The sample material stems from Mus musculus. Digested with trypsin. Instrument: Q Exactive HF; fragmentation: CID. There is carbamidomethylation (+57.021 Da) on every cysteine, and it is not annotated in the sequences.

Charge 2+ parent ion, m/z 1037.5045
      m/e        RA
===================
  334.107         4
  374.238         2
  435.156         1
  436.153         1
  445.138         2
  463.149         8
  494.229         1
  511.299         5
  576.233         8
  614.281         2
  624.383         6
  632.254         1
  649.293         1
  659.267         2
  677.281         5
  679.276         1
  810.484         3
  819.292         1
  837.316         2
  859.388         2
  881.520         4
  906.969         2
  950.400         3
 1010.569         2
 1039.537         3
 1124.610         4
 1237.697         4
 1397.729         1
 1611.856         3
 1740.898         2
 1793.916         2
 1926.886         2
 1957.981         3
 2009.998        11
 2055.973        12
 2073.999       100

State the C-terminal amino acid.
It is lysine (K).

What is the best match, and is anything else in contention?
DM(ox)AELTCLNEASVLHNLK, probability 0.99

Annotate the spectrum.
* 2074.00 = precursor
* 463.15 = b4
* 576.23 = b5
* 624.38 = y5
* 511.30 = y4
* 677.28 = b6
* 881.52 = y8
* 1237.70 = y11
* 334.11 = b3
* 1124.61 = y10
* 810.48 = y7
* 1611.86 = y14
* 950.40 = b8
* 1740.90 = y15
* 374.24 = y3
* 445.14 = b4-H2O
* 1793.92 = y16-H2O
* 1010.57 = y9
* 837.32 = b7
* 659.27 = b6-H2O
* 819.29 = b7-H2O
* 1397.73 = y12
* 435.16 = a4